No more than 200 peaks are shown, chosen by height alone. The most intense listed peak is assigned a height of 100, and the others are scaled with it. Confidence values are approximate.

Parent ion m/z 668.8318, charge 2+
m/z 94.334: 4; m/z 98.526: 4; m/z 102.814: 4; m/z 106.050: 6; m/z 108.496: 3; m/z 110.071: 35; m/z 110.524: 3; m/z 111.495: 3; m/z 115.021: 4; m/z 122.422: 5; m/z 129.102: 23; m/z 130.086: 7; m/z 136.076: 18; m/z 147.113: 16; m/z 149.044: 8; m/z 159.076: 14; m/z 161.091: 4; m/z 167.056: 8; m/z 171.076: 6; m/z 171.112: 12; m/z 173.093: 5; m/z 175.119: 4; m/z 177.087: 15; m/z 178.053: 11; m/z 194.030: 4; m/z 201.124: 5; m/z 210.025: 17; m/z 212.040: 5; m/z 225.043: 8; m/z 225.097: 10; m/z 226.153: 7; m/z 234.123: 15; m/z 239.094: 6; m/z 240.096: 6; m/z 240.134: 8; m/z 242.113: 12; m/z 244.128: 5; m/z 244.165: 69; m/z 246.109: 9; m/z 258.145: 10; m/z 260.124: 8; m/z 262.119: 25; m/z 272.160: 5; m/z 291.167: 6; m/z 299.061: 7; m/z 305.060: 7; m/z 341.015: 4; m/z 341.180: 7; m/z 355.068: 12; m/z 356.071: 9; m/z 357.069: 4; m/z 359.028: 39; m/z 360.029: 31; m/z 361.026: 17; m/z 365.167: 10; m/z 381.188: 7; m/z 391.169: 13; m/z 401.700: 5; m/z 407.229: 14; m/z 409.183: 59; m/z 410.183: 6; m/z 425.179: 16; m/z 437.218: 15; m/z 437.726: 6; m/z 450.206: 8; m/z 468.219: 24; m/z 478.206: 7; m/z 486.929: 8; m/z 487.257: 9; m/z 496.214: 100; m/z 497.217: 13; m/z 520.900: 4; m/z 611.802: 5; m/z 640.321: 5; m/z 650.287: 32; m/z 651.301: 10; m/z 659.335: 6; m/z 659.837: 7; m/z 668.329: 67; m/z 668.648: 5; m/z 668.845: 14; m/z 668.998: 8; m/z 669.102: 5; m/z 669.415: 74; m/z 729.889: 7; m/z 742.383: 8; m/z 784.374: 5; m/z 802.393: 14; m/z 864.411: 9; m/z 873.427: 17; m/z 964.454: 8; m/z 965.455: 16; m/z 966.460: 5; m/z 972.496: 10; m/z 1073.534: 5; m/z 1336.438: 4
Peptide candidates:
#1 DKETTQVAVTSAS [90%]
Mods: none; Chemical formula: C54H93N15O24; Mass error: -2.0 ppm; Matched intensity: 11%; Bond coverage: 7 of 12
Labelled peaks: 106.05 y1; 159.08 y2-H2O; 177.09 y2; 244.13 b2; 246.11 y3-H2O; 365.17 y4; 401.70 b7++; 437.22 b8++; 659.84 prec-H2O++; 784.37 b7-H2O; 802.39 b7; 873.43 b8; 972.50 b9; 1073.53 b10

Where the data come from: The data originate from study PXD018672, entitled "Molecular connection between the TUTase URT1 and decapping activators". Derived from Arabidopsis thaliana. The peptides come from proteins digested with trypsin.